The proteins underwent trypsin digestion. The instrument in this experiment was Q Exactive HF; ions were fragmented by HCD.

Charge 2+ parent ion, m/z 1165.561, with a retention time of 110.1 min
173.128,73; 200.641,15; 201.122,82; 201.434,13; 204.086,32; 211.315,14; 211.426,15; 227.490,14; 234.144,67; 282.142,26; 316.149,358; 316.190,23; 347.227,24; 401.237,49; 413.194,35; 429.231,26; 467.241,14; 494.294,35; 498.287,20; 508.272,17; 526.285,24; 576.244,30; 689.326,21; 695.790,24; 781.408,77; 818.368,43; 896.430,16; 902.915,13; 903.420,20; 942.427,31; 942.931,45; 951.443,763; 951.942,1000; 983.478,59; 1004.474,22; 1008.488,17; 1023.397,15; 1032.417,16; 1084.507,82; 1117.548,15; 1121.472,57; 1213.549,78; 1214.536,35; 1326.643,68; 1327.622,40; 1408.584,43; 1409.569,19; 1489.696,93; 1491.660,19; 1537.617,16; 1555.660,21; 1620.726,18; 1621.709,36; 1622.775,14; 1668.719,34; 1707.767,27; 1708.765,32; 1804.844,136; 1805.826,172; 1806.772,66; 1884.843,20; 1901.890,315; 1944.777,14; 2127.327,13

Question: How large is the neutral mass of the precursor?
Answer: 2329.107 Da, found by subtracting 1.00728 from the m/z and multiplying the difference by 2.

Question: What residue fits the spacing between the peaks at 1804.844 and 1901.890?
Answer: Measured gap 97.046 versus residue mass 97.053: a match to proline (P).

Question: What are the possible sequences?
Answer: SIDLPPSMYLETSDGTEFISK
Match confidence: 99%
Other candidates: none found

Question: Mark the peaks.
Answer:
- a2, 173.13
- b2, 201.12
- y2, 234.14
- int PPS, 282.14
- b3, 316.15
- y3, 347.23
- a4, 401.24
- b4, 429.23
- y4, 494.29
- a5, 498.29
- b5-H2O, 508.27
- b5, 526.29
- int PPSMY, 576.24
- int PPSMYL, 689.33
- y7, 781.41
- y8, 896.43
- y16^2, 902.92
- y16^2 isotope, 903.42
- y17-H2O^2, 942.43
- y17-NH3^2, 942.93
- y17^2, 951.44
- y17^2 isotope, 951.94
- y9, 983.48
- b9, 1004.47
- y10, 1084.51
- b10, 1117.55
- y11, 1213.55
- y12, 1326.64
- y13, 1489.70
- y14, 1620.73
- b16, 1707.77
- b16 isotope, 1708.77
- y16, 1804.84
- y17-NH3, 1884.84
- y17, 1901.89

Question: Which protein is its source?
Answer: Carbonic anhydrase 6 (Ca6, P18761, Mus musculus), residues 87 to 107; the same sequence is also encoded elsewhere (other genes: 1).

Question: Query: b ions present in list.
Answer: b2, b3, b4, b5, b9, b10 and b16.

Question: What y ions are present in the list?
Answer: y2, y3, y4, y7, y8, y9, y10, y11, y12, y13, y14, y16 and y17.